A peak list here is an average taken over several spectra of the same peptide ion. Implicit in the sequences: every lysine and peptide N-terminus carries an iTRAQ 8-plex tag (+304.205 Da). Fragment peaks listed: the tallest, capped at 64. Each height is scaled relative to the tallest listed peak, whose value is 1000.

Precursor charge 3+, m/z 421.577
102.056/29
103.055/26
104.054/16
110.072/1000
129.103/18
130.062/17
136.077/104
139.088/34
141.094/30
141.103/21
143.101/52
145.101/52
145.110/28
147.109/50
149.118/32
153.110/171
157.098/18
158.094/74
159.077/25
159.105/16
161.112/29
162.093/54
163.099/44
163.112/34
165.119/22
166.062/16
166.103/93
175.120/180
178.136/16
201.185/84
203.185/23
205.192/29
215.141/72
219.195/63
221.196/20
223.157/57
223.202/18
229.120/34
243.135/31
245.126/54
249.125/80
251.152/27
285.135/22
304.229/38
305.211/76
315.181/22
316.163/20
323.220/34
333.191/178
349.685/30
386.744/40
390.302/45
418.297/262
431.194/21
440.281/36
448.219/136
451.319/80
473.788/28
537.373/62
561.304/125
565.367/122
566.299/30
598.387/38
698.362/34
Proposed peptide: LFHIDASR 99%
Mods: only the fixed ones | Monoisotopic mass: 1261.7086 Da | Share of listed intensity explained: 60% | Cleavages seen: 6 of 7 | Organism: Escherichia coli
Labelled peaks:
102.056/29 "?"
103.055/26 "?"
104.054/16 "?"
110.072/1000 "immonium H"
129.103/18 "?"
130.062/17 "?"
136.077/104 "?"
139.088/34 "?"
141.094/30 "?"
141.103/21 "?"
143.101/52 "?"
145.101/52 "?"
145.110/28 "?"
147.109/50 "?"
149.118/32 "?"
153.110/171 "?"
157.098/18 "?"
158.094/74 "y1-NH3+"
159.077/25 "AS internal"
159.105/16 "?"
161.112/29 "?"
162.093/54 "?"
163.099/44 "?"
163.112/34 "?"
165.119/22 "?"
166.062/16 "?"
166.103/93 "?"
175.120/180 "y1+"
178.136/16 "?"
201.185/84 "?"
203.185/23 "?"
205.192/29 "?"
215.141/72 "?"
219.195/63 "?"
221.196/20 "?"
223.157/57 "HI-CO internal"
223.202/18 "?"
229.120/34 "ID internal"
243.135/31 "?"
245.126/54 "y2-NH3+"
249.125/80 "?"
251.152/27 "HI internal"
285.135/22 "FH internal"
304.229/38 "?"
305.211/76 "whole tag"
315.181/22 "y3-H2O+"
316.163/20 "y3-NH3+"
323.220/34 "?"
333.191/178 "y3+"
349.685/30 "y6++"
386.744/40 "?"
390.302/45 "a1+"
418.297/262 "b1+"
431.194/21 "y4-NH3+"
440.281/36 "?"
448.219/136 "y4+"
451.319/80 "?"
473.788/28 "?"
537.373/62 "a2+"
561.304/125 "y5+"
565.367/122 "b2+"
566.299/30 "?"
598.387/38 "?"
698.362/34 "y6+"

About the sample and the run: Sample organism: Escherichia coli. Peptide fragmentation: HCD.